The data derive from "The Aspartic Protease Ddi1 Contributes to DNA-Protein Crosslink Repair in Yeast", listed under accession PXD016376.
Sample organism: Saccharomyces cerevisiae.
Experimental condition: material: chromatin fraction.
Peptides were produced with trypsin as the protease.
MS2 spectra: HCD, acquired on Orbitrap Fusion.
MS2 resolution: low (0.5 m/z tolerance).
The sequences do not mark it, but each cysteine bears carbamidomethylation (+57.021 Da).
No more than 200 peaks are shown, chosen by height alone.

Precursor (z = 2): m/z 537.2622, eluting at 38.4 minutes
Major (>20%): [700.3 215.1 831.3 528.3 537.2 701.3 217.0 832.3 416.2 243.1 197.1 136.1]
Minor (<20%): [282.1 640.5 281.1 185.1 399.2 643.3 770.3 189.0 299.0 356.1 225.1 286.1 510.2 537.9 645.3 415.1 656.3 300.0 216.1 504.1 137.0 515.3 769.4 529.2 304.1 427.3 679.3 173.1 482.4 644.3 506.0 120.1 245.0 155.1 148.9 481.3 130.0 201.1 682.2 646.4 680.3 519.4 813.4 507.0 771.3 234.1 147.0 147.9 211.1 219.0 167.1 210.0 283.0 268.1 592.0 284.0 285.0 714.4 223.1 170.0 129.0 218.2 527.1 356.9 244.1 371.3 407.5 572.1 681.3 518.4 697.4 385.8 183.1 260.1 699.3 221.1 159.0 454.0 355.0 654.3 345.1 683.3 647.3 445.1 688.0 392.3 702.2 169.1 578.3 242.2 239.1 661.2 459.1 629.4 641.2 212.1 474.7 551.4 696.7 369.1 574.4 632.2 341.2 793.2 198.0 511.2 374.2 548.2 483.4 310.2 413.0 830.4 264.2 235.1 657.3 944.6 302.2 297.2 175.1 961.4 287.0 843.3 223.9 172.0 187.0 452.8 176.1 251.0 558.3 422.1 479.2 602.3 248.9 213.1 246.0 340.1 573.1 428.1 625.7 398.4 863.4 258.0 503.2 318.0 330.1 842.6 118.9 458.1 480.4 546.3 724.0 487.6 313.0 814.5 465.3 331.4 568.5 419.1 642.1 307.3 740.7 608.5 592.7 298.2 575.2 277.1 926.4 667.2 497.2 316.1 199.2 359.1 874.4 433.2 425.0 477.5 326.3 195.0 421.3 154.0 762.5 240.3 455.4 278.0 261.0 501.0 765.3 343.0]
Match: ELMGDELTR(+10.01)
Certainty: firm, 99%
Chemical formula: C37[13C]6H74N8[15N]4O17S
Calculated mass: 1072.5098 Da
Mass error: +0.0 ppm
Source protein: 26S proteasome regulatory subunit RPN6 (RPN6, Q12377)
Order not shown by the fragments: E1-L2, D5-E6
Annotation:
700.3: y6+
215.1: a2+
831.3: y7+
701.3: y6+ 13C
832.3: y7+ 13C
416.2: y7++
243.1: b2+
185.1: y1+
399.2: y3+
643.3: y5+
770.3: b7-H2O+
356.1: b3-H2O+
225.1: b2-H2O+
286.1: y2+
510.2: y4-H2O+
644.3: y5+ 13C
771.3: b7-H2O+ 13C
356.9: b3-H2O+ 13C
374.2: b3+